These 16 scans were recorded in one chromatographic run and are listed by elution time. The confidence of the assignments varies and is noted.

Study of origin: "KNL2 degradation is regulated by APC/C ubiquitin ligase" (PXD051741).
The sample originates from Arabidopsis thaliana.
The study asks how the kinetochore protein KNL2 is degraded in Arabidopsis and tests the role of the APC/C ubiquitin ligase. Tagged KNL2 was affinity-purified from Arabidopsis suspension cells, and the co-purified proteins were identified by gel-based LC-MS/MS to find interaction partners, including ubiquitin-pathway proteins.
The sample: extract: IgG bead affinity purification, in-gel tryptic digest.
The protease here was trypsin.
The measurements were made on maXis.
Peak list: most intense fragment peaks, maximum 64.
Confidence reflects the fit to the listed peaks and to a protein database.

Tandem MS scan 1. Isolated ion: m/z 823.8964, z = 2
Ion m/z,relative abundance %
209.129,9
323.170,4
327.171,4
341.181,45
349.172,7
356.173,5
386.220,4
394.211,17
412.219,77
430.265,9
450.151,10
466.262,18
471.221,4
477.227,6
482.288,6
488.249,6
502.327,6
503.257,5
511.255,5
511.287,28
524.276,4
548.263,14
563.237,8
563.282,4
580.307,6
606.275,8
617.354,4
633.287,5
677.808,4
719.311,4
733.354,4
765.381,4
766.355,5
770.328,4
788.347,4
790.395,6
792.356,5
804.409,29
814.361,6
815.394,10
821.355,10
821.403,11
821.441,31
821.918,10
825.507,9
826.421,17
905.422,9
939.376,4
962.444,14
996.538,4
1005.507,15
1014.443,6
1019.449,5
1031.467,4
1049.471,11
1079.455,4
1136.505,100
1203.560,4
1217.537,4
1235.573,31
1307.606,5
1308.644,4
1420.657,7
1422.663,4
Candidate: (ac)-LANAVSSGDLEAQDSK
Reliability: 0.85
Lower-ranked matches: other (prob. 0.15)
Share of listed intensity explained: 55%
Stretches of unproven order: L1-A2, L10-E11, D14-K16
Assignments:
- b2-18, 209.129
- b3-18, 323.170
- b3, 341.181
- y3, 349.172
- b4-18, 394.211
- b4, 412.219
- y4, 477.227
- b5, 511.287
- y5, 548.263
- b6-18, 580.307
- y7, 790.395
- precursor-17^2+, 815.394
- y8, 905.422
- y9, 962.444
- y10-18, 1031.467
- y10, 1049.471
- y11, 1136.505
- y12, 1235.573
- y14, 1420.657

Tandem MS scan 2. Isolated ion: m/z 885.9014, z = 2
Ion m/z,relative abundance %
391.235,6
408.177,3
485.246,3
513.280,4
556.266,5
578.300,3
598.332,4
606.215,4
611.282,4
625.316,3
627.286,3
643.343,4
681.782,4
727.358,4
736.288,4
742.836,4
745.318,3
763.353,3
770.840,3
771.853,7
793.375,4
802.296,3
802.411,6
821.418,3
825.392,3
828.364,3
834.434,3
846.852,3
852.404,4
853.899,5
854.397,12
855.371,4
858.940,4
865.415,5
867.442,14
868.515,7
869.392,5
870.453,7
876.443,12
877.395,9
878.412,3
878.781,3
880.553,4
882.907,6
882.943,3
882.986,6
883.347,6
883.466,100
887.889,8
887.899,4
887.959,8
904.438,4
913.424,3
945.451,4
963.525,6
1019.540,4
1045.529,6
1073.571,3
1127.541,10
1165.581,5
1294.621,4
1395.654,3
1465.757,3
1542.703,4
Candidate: PMM(ox)TESDGETATLFPK
Reliability: 0.70
Lower-ranked matches: other (prob. 0.30)
Assignments:
- y3, 391.235
- y14-17^2+, 763.353
- y14^2+, 771.853
- y15-18^2+, 828.364
- precursor-64^2+, 853.899
- precursor-17^2+, 877.395
- y9, 963.525
- y11, 1165.581
- y12, 1294.621
- y13, 1395.654
- y14, 1542.703

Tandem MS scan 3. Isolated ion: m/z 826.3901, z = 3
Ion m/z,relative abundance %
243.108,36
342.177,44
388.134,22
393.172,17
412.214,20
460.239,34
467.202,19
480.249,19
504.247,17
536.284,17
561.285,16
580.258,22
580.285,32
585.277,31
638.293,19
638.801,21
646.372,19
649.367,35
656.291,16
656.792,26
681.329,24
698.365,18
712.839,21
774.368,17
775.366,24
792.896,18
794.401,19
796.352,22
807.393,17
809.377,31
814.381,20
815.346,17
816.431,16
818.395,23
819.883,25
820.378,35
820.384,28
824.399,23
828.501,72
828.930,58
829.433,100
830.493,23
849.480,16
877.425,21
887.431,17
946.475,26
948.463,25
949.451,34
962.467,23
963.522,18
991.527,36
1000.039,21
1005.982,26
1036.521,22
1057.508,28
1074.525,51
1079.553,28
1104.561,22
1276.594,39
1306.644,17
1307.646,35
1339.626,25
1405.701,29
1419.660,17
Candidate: SQNHLTN(deam)GDKTDSDNSLIDVFR
Reliability: 0.85
Lower-ranked matches: other (prob. 0.15)
Share of listed intensity explained: 20%
Stretches of unproven order: S1-N3, G8-D12, S13-D14, S16-L17, D19-R22
Assignments:
- b4, 467.202
- y4, 536.284
- b5, 580.285
- y5, 649.367
- b12^2+, 656.792
- b6, 681.329
- b7, 796.352
- precursor-18^3+, 820.384
- y7, 849.480
- y17^2+, 949.451
- y8, 963.522
- y18^2+, 1005.982
- y19^2+, 1074.525

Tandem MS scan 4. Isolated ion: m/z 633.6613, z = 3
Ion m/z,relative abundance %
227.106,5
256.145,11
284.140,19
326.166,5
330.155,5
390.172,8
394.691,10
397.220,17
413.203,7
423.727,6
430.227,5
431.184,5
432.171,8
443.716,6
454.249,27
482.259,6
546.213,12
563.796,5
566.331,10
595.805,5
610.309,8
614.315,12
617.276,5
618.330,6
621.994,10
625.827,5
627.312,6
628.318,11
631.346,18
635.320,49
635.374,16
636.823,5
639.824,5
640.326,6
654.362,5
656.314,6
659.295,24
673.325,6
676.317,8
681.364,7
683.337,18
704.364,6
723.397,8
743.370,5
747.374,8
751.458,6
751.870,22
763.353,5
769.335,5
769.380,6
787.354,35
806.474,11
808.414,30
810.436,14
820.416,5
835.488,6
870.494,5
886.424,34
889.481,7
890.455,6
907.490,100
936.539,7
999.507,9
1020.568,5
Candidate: (ac)-QLLHFAVSDVSDDVRR
Reliability: 0.35
Lower-ranked matches: other (prob. 0.65)
Assignments:
- y7^2+, 423.727
- b5, 681.364
- y12^2+, 683.337
- y13-17^2+, 743.370
- y6, 747.374
- y13^2+, 751.870
- y14^2+, 808.414

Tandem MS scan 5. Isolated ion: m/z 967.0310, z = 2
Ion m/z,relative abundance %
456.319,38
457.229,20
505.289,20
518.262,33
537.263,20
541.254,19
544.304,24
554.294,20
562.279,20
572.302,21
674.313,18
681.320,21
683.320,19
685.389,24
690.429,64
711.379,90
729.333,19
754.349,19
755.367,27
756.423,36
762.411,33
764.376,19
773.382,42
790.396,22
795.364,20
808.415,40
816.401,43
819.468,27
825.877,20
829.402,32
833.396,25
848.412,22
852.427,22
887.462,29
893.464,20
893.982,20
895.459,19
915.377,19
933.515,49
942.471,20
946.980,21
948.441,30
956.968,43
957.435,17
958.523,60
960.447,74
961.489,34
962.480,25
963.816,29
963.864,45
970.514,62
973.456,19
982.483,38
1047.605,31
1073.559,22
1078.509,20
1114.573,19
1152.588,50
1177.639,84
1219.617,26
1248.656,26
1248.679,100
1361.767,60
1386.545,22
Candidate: VSSAGGLLAMLNEPHPVLK
Reliability: 0.99
Share of listed intensity explained: 31%
Stretches of unproven order: V1-L7, P14-H15, P16-L18
Assignments:
- y4, 456.319
- b7-18, 554.294
- b7, 572.302
- b8, 685.389
- y6, 690.429
- b9, 756.423
- y7, 819.468
- b10, 887.462
- b18^2+, 893.982
- y8, 933.515
- precursor-17^2+, 958.523
- y10, 1177.639
- y11, 1248.679
- y12, 1361.767

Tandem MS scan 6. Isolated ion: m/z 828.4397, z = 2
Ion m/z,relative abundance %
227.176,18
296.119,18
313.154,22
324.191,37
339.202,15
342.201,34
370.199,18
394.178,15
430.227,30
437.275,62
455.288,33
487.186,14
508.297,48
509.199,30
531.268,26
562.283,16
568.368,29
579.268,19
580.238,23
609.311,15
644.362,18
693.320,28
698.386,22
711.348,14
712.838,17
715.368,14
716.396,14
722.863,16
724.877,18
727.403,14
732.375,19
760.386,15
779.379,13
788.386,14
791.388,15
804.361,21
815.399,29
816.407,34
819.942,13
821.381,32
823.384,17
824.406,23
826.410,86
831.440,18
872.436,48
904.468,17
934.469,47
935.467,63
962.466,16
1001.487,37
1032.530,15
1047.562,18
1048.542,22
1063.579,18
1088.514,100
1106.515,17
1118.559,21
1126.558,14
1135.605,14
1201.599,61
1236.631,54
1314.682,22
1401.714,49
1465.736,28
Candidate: (ac)-IVSLLSESYNPHVR
Reliability: 0.85
Lower-ranked matches: other (prob. 0.15)
Share of listed intensity explained: 35%
Stretches of unproven order: I1-V2, S8-N10, P11-R14
Assignments:
- a2, 227.176
- b3-18, 324.191
- b3, 342.201
- b4-18, 437.275
- b4, 455.288
- y4, 508.297
- b5, 568.368
- b13-18^2+, 732.375
- precursor-17^2+, 819.942
- y7, 872.436
- y8, 1001.487
- y9, 1088.514
- y10, 1201.599
- y11, 1314.682
- y12, 1401.714

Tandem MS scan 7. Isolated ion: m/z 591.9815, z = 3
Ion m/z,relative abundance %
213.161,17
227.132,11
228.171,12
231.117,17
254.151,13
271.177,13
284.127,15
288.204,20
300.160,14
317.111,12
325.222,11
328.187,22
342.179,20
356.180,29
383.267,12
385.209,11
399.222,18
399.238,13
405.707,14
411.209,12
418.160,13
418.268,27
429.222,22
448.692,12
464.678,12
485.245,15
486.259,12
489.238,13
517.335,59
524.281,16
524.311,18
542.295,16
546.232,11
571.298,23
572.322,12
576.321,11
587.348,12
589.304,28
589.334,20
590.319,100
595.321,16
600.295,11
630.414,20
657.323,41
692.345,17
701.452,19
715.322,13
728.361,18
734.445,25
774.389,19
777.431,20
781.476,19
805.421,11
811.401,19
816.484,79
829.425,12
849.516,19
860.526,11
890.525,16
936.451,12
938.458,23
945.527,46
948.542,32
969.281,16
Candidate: PIMSLDATEDAIVGTLK
Reliability: 0.99
Share of listed intensity explained: 34%
Stretches of unproven order: P1-M3, G14-K17
Assignments:
- b3, 342.179
- internal DAIV, 399.222
- b4-18, 411.209
- y4, 418.268
- b4, 429.222
- y5, 517.335
- b5-18, 524.281
- b5, 542.295
- y6, 630.414
- b6, 657.323
- y7, 701.452
- b7, 728.361
- b8-18, 811.401
- y8, 816.484
- b8, 829.425
- y9, 945.527

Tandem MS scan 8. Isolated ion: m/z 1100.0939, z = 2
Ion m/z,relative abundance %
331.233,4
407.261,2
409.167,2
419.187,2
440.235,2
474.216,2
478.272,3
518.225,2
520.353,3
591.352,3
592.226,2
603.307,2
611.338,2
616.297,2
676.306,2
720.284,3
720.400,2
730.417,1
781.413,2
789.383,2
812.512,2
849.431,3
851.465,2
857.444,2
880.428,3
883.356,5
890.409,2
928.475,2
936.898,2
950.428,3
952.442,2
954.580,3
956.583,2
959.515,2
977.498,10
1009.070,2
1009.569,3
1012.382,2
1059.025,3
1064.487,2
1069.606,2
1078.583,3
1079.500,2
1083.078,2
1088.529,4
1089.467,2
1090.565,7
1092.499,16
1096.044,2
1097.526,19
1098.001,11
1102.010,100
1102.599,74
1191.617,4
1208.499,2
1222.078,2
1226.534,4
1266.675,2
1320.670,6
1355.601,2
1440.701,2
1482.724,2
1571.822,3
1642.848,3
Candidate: (+26)-LGVLFSSSQNADPHSLLFIK
Reliability: 0.30
Lower-ranked matches: other (prob. 0.70)
Assignments:
- y3, 407.261
- y4, 520.353
- b7, 730.417
- b9-17, 928.475
- y8, 954.580
- y9, 1069.606

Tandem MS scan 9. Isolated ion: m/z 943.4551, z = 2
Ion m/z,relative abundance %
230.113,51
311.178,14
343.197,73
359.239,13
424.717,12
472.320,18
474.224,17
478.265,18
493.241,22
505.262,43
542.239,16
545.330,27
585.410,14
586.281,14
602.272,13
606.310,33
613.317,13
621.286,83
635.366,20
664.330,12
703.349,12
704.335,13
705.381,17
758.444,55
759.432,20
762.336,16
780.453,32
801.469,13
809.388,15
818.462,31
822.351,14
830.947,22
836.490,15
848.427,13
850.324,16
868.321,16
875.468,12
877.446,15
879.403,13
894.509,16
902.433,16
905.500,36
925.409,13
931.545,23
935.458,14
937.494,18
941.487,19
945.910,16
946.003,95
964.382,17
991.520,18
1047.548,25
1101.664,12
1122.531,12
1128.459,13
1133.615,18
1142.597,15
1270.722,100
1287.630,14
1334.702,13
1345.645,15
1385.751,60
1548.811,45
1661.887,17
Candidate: (ac)-FSQM(ox)NSDLFGGVDAIVK
Reliability: 0.35
Lower-ranked matches: other (prob. 0.65)
Assignments:
- y5, 545.330
- y8, 758.444
- b7, 868.321
- y9, 905.500
- b8-17, 964.382
- b9, 1128.459
- y11, 1133.615
- y13, 1334.702

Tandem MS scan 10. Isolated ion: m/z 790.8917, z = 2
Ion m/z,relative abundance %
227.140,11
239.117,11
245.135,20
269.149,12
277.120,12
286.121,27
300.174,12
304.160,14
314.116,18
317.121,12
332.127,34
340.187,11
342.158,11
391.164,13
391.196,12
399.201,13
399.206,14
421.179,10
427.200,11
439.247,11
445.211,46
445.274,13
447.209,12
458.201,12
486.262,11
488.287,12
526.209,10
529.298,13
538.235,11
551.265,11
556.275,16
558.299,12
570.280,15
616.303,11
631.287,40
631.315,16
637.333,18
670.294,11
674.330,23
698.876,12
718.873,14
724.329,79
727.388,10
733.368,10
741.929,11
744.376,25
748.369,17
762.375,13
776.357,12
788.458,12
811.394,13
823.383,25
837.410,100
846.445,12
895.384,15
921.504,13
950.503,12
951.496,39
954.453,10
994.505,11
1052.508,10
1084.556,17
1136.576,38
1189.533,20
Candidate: (+26)-ASM(ox)IWIIGEYAER
Reliability: 0.90
Share of listed intensity explained: 38%
Stretches of unproven order: A1-M3, G8-A11, E12-R13
Assignments:
- y2, 304.160
- b3-18, 314.116
- b3, 332.127
- b4-18, 427.200
- b4, 445.211
- internal M(ox)IW, 447.209
- b5, 631.287
- y6, 724.329
- y12-18^2+, 733.368
- b6, 744.376
- y7, 837.410
- y8, 950.503
- y9, 1136.576

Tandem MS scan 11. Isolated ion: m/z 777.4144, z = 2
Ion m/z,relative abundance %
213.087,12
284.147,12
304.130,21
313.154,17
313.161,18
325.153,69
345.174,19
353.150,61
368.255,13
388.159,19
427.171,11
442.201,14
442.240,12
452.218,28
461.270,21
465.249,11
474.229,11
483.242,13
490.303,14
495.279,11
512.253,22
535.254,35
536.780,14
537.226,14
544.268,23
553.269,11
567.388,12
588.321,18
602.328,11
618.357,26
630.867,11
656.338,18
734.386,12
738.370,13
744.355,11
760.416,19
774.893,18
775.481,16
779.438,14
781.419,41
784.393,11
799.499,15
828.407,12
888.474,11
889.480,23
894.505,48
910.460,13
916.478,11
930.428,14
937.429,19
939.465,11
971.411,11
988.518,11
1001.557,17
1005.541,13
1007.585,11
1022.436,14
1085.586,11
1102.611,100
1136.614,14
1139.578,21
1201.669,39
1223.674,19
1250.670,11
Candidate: (ac)-FYVTLQDAITNVK
Reliability: 0.85
Lower-ranked matches: other (prob. 0.15)
Share of listed intensity explained: 34%
Stretches of unproven order: F1-Y2, D7-I9, T10-K13
Assignments:
- a2, 325.153
- b2, 353.150
- b3, 452.218
- y4, 461.270
- b4-18, 535.254
- b4, 553.269
- y7, 760.416
- y8, 888.474
- y9, 1001.557
- y10-17, 1085.586
- y10, 1102.611
- y11, 1201.669

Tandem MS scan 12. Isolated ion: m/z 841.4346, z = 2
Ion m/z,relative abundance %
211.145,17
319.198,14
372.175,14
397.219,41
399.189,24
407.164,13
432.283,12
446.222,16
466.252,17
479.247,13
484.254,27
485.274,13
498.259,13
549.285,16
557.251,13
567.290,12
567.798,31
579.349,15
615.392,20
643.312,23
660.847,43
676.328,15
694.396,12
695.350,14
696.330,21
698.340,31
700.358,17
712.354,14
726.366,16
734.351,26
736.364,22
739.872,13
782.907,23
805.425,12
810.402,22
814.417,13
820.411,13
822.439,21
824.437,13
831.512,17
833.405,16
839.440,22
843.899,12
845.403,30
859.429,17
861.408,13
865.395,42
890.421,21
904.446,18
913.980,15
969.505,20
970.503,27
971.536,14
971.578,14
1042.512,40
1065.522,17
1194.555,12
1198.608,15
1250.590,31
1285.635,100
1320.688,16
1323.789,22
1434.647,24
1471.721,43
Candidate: (+26)-LAWSTQFENFLATK
Reliability: 0.90
Share of listed intensity explained: 34%
Stretches of unproven order: L1-A2, E8-N9, A12-K14
Assignments:
- b2, 211.145
- y3, 319.198
- b3, 397.219
- y4, 432.283
- b4-18, 466.252
- b4, 484.254
- y9^2+, 549.285
- b5-18, 567.290
- y5, 579.349
- b6-18, 695.350
- b6-17, 696.330
- y12^2+, 736.364
- y7, 822.439
- y8, 969.505
- y10, 1198.608
- b10, 1250.590
- y11, 1285.635
- y12, 1471.721

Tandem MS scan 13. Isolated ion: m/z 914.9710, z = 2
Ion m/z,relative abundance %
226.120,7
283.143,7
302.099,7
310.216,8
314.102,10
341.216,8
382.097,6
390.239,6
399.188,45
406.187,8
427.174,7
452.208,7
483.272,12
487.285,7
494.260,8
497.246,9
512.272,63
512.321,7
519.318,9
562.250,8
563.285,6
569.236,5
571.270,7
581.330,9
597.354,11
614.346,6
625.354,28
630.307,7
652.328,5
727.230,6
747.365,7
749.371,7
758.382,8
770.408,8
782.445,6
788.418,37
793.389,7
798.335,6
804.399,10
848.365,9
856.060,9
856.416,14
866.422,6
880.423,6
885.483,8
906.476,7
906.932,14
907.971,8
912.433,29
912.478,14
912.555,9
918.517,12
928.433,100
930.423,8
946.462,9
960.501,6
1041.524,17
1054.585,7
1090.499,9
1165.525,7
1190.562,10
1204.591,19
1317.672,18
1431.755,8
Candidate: (ac)-LDQLIYIPLPDEDSR
Reliability: 0.40
Lower-ranked matches: other (prob. 0.60)
Assignments:
- internal LIY, 390.239
- b3, 399.188
- b4-18, 494.260
- b4, 512.272
- b5, 625.354
- b6-18, 770.408
- b6, 788.418
- y8, 928.433
- y9, 1041.524
- y10, 1204.591
- y11, 1317.672

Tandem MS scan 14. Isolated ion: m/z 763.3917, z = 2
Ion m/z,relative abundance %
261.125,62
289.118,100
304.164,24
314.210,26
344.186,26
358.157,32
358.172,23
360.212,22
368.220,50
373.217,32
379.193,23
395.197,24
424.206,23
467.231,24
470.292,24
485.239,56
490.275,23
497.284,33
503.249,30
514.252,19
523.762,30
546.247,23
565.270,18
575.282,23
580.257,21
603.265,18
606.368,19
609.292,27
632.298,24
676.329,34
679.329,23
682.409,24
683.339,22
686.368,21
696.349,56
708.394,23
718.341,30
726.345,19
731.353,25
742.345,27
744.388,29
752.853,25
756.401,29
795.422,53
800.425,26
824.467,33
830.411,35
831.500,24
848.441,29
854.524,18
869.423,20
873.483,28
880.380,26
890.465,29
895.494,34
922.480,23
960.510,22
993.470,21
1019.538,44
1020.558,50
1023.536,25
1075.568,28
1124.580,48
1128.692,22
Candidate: (+26)-DFLTEVVVSSFEK
Reliability: 0.85
Lower-ranked matches: other (prob. 0.15)
Share of listed intensity explained: 27%
Stretches of unproven order: D1-F2, V8-K13
Assignments:
- a2, 261.125
- b2, 289.118
- b4-18, 485.239
- b4, 503.249
- y5-17, 580.257
- b5, 632.298
- y6-17, 679.329
- y6, 696.349
- b6, 731.353
- y7, 795.422
- y9, 1023.536
- y10, 1124.580

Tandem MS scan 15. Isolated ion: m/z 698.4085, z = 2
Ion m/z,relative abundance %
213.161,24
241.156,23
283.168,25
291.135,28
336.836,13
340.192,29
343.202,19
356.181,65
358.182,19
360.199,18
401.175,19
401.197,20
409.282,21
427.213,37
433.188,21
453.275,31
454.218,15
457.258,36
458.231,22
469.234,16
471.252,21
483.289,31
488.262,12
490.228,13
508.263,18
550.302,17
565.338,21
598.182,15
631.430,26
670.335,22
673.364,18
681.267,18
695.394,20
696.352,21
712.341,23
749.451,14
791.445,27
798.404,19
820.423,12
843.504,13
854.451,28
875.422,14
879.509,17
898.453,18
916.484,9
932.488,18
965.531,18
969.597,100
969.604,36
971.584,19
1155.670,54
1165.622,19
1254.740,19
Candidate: (ac)-VVDAPEILTVLGK
Reliability: 0.40
Lower-ranked matches: other (prob. 0.60)
Assignments:
- a2, 213.161
- b2, 241.156
- b3, 356.181
- b4, 427.213
- internal PEIL, 453.275
- y9, 969.597
- y11, 1155.670
- y12, 1254.740

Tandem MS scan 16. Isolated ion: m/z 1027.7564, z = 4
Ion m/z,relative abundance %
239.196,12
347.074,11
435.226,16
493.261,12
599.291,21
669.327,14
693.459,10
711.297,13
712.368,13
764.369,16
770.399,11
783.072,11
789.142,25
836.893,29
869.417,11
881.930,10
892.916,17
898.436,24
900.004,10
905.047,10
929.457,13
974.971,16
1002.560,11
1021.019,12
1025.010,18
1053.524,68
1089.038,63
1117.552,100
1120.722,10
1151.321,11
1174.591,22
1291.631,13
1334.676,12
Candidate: (+26)-VFYYLGELNDSLSYALGAGPLFDVSEDSDYVHTLLAK
Reliability: 0.40
Lower-ranked matches: other (prob. 0.60)
Assignments:
- internal LSYA, 435.226
- b4, 599.291
- b5, 712.368
- y22^3+, 783.072
- b7, 898.436
- y18^2+, 1025.010
- y19^2+, 1053.524
- y20^2+, 1089.038
- y21^2+, 1117.552
- y25^2+, 1334.676